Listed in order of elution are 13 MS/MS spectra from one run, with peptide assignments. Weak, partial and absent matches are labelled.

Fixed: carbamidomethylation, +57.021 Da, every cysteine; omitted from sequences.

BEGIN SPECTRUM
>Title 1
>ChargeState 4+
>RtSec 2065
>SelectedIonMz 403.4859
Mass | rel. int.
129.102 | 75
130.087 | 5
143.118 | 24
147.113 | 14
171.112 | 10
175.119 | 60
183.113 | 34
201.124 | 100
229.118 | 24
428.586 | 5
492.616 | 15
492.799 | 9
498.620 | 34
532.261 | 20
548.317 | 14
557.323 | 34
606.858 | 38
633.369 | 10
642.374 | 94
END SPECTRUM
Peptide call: VEVAVEKNDRKPVK (90%)
Mods: none
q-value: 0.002
Protein's organism: Pseudomonas putida
Ion assignments: y1+ = 147.113; y8++ = 492.799; y9++ = 557.323; y10++ = 606.858; y11++ = 642.374; y11+++ = 428.586; b2+ = 229.118; y1-H2O+ = 129.102; y1-NH3+ = 130.087; y9-H2O++ = 548.317; y11-H2O++ = 633.369; a2+ = 201.124; internal VA-CO = 143.118; internal VA = 171.112

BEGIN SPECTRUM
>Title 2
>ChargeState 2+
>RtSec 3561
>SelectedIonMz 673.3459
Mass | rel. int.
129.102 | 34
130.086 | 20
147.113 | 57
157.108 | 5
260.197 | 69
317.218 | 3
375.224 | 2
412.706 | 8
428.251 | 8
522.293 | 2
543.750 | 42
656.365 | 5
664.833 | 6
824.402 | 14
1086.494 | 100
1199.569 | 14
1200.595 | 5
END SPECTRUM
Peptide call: RHTVNSEFDIK (90%)
Mods: none
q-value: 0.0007
Protein's organism: Pseudomonas putida
Ion assignments: y1+ = 147.113; y2+ = 260.197; y3+ = 375.224; y4+ = 522.293; b7+ = 824.402; b7++ = 412.706; b9+ = 1086.494; b9++ = 543.750; b10+ = 1199.569; y1-H2O+ = 129.102; y1-NH3+ = 130.086; parent-NH3++ = 664.833

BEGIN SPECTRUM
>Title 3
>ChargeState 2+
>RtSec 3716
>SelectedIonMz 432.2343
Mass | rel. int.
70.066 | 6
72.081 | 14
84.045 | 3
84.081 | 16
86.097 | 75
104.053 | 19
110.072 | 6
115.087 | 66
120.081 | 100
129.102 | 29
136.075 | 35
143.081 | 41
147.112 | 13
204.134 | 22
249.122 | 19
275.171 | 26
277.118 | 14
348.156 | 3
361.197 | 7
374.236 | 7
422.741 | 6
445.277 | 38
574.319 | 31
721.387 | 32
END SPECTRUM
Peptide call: AAFEAVAGK (99%)
Mods: none
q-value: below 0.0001
Protein's organism: Pseudomonas putida
Ion assignments: y1+ = 147.112; y2+ = 204.134; y3+ = 275.171; y4+ = 374.236; y5+ = 445.277; y6+ = 574.319; y7+ = 721.387; y7++ = 361.197; b2+ = 143.081; y1-H2O+ = 129.102; a2+ = 115.087; internal FE-CO = 249.122; internal FE = 277.118; internal AFE = 348.156; immonium V = 72.081; immonium E-H2O = 84.045; immonium K-NH3 = 84.081; immonium F = 120.081

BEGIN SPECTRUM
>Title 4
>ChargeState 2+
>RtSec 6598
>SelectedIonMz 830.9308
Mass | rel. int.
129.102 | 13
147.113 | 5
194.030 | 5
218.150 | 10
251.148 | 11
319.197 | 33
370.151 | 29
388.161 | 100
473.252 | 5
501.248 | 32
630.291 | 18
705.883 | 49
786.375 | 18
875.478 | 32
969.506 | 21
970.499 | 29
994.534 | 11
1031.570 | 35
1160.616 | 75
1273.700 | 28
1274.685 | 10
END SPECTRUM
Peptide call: YSHIEGVGSVEAITAK (99%)
Mods: none
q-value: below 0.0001
Protein's organism: Pseudomonas putida
Ion assignments: y1+ = 147.113; y2+ = 218.150; y3+ = 319.197; y9+ = 875.478; y11+ = 1031.570; y12+ = 1160.616; y13+ = 1273.700; y14++ = 705.883; b3+ = 388.161; b4+ = 501.248; b5+ = 630.291; b7+ = 786.375; y1-H2O+ = 129.102; b3-H2O+ = 370.151; a4+ = 473.252; internal HI = 251.148

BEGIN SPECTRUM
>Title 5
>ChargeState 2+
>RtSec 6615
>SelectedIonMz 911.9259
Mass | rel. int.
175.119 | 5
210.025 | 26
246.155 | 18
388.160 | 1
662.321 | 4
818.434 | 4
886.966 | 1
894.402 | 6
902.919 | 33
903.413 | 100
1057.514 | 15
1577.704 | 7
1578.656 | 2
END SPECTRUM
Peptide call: QGGGFSVEQDRWTEAR (90%)
Mods: none
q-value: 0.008
Protein's organism: Pseudomonas putida
Ion assignments: y1+ = 175.119; y2+ = 246.155; y5+ = 662.321; y6+ = 818.434; b14+ = 1577.704; parent-H2O++ = 902.919; parent-NH3++ = 903.413

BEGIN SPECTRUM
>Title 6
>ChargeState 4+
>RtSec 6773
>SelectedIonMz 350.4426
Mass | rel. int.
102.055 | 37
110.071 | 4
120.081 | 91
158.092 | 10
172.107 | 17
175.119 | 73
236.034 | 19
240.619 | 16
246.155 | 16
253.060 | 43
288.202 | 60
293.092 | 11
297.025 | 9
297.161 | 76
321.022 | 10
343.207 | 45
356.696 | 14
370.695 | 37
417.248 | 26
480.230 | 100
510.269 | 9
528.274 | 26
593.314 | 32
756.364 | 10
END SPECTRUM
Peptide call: RADHIFIEELR (99%)
Mods: none
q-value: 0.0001
Protein's organism: Pseudomonas putida
Ion assignments: y1+ = 175.119; y2+ = 288.202; y3+ = 417.248; b4+ = 480.230; b4++ = 240.619; b5+ = 593.314; b5++ = 297.161; b6++ = 370.695; y1-NH3+ = 158.092; y4-H2O+ = 528.274; immonium E = 102.055; immonium H = 110.071; immonium F = 120.081

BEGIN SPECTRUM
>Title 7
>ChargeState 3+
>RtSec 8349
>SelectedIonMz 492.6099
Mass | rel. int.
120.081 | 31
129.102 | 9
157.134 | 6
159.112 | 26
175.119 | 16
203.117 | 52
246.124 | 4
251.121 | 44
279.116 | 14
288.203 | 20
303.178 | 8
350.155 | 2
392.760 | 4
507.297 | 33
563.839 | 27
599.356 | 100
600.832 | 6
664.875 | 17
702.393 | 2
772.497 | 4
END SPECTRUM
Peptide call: FMALGGDRVQIIR (99%)
Mods: none
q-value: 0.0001
Protein's organism: Pseudomonas putida
Ion assignments: y1+ = 175.119; y2+ = 288.203; y6++ = 392.760; y9++ = 507.297; y10++ = 563.839; y11++ = 599.356; y12++ = 664.875; b2+ = 279.116; b3+ = 350.155; a2+ = 251.121; immonium F = 120.081

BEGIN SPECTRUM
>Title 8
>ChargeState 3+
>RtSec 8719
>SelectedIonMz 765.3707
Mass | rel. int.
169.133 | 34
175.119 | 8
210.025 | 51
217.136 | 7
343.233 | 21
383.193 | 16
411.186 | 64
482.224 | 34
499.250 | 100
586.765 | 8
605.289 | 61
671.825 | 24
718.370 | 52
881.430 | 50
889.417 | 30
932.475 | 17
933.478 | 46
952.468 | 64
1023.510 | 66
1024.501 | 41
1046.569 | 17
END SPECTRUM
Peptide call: KGDKGMNASPEGVAAYLSENAGK (90%)
Mods: none
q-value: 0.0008
Protein's organism: Pseudomonas putida
Ion assignments: y6+ = 605.289; y7+ = 718.370; y8+ = 881.430; y9+ = 952.468; y10+ = 1023.510; b9+ = 889.417; b12++ = 586.765; b14++ = 671.825; internal PEGV = 383.193

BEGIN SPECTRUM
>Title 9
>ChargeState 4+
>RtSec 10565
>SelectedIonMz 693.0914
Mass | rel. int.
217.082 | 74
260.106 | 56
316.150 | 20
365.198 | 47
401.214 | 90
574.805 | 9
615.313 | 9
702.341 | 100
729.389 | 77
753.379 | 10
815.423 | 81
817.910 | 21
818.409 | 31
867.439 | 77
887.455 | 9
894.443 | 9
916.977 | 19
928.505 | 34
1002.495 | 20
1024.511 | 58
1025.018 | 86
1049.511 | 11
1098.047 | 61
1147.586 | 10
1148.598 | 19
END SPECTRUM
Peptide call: VCSEVFGSAVVEFDKIDSAPEEKAR (90%)
Mods: only the fixed ones
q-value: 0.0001
Protein's organism: Pseudomonas putida
Ion assignments: y6+ = 729.389; y6++ = 365.198; y8+ = 887.455; y9+ = 1002.495; y13++ = 753.379; y14++ = 817.910; y15++ = 867.439; y16++ = 916.977; y19++ = 1024.511; y20++ = 1098.047; y21++ = 1147.586; b2+ = 260.106; y5-NH3+ = 615.313; internal SE = 217.082; internal SEV = 316.150; y14++ isotope = 818.409; y19++ isotope = 1025.018

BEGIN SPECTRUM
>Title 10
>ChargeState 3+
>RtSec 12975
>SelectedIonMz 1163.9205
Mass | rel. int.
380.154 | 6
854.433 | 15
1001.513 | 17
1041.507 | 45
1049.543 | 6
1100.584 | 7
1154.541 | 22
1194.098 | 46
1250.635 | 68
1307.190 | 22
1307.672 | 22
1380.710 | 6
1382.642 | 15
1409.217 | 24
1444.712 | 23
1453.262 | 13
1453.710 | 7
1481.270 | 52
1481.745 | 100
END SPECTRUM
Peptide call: EAQSLGSGFIISSDGYVLTNNHVVADADEIIVR (90%)
Mods: none
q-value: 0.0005
Protein's organism: Pseudomonas putida
Ion assignments: y9+ = 1001.513; y10+ = 1100.584; y19++ = 1049.543; y22++ = 1194.098; y23++ = 1250.635; y24++ = 1307.190; y25++ = 1380.710; y26++ = 1409.217; y28++ = 1481.270

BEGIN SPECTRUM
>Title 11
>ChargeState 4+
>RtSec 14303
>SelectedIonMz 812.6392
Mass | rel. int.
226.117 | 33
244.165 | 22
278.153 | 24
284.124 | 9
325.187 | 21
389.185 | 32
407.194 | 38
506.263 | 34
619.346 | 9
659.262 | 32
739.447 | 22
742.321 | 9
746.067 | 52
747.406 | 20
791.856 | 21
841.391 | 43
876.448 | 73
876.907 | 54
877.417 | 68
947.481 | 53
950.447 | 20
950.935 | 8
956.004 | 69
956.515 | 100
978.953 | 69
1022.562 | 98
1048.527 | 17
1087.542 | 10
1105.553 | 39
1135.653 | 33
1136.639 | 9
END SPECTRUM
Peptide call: NDEKGDPFINESHVVAFGWGTAEQLVEMK (99%)
Mods: none
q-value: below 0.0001
Protein's organism: Pseudomonas putida
Ion assignments: y2+ = 278.153; y3+ = 407.194; y4+ = 506.263; y5+ = 619.346; y6+ = 747.406; y7+ = 876.448; y8+ = 947.481; y9+ = 1048.527; y10+ = 1105.553; b6+ = 659.262; b13++ = 742.321; b14++ = 791.856; b15++ = 841.391; b16++ = 876.907; b17++ = 950.447; b18++ = 978.953; y3-H2O+ = 389.185; y10-H2O+ = 1087.542

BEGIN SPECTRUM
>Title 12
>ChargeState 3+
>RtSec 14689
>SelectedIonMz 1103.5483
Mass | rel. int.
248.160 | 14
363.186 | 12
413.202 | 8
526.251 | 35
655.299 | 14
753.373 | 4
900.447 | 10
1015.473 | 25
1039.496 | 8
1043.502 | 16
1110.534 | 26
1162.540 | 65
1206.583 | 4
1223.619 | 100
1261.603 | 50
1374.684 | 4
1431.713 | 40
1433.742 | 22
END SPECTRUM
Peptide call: KYYANVNWALPISDNQGLVFDFNIYDTK (99%)
Mods: none
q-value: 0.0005
Protein's organism: Pseudomonas putida
Ion assignments: y2+ = 248.160; y3+ = 363.186; y4+ = 526.251; y6+ = 753.373; y7+ = 900.447; y8+ = 1015.473; y9+ = 1162.540; y10+ = 1261.603; y11+ = 1374.684; y12+ = 1431.713; y18++ = 1043.502; b8+ = 1039.496; b9+ = 1110.534; b10+ = 1223.619; b12+ = 1433.742; b10-NH3+ = 1206.583; internal PISD = 413.202; internal PISDNQ = 655.299

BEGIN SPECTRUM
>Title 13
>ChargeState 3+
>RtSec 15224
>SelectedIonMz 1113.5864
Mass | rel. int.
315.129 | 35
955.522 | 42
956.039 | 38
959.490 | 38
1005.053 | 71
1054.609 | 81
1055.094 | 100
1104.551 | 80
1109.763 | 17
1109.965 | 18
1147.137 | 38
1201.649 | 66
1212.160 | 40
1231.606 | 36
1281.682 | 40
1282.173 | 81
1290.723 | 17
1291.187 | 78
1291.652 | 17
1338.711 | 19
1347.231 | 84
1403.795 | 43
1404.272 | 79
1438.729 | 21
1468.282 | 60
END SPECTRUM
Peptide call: MPLRVFNMNKPGALLNIVVGGAEGTLIEEGQA (60%); alternatively something unlisted (40%)
Ion assignments: b17++ = 955.522; b18++ = 1005.053; b19++ = 1054.609; b22++ = 1147.137; b26++ = 1347.231; b27++ = 1403.795; b28++ = 1468.282; b13-H2O+ = 1438.729; b25-H2O++ = 1281.682; b25-NH3++ = 1282.173; b26-NH3++ = 1338.711; internal EGQ = 315.129

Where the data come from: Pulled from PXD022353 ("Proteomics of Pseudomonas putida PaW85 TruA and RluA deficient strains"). Sample: Pseudomonas putida KT2440. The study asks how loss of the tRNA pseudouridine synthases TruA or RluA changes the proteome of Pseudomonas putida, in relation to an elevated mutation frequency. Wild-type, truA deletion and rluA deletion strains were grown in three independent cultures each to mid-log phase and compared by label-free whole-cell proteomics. The protease here was trypsin. Mass spectrometer used: LTQ Orbitrap XL.